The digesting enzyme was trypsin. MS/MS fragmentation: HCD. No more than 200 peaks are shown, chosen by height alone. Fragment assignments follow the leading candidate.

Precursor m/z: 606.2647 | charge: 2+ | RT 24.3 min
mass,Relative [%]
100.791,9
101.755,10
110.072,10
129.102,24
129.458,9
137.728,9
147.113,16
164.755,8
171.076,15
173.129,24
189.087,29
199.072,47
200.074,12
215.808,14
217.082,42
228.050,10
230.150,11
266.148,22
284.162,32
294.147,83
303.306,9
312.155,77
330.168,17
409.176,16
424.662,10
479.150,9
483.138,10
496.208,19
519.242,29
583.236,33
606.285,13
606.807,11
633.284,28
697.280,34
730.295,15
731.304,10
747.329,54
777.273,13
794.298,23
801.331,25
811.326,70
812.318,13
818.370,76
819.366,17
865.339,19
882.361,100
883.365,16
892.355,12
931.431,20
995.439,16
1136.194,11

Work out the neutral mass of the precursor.
1210.515 Da = 2 × (m/z − 1.00728).

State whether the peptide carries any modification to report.
Yes, specifically oxidation on M10.

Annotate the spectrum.
y1+ +K (147.113) | y2+ +M[Oxidation] (294.147) | y3+ +D (409.176) | y4+ +S (496.208) | y5+ +S (583.236) | y6+ +N (697.280) | y7+ +N (811.326) | y8+ +A (882.361) | y9+ +I (995.439) | b2+ +ES (217.082) | b3+ +I (330.168) | y1-H2O+ (129.102) | y2-CH4SO+ (230.150) | y5-CH4SO+ (519.242) | y6-CH4SO+ (633.284) | y7-CH4SO+ (747.329) | y7-NH3+ (794.298) | y8-CH4SO+ (818.370) | y8-NH3+ (865.339) | b2-H2O+ (199.072) | b3-H2O+ (312.155) | a2+ (189.087) | b2-H2O+ 13C (200.074) | y8+ 13C (883.365)

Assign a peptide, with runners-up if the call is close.
ESIANNSSDM[Oxidation]K
Estimated confidence: confident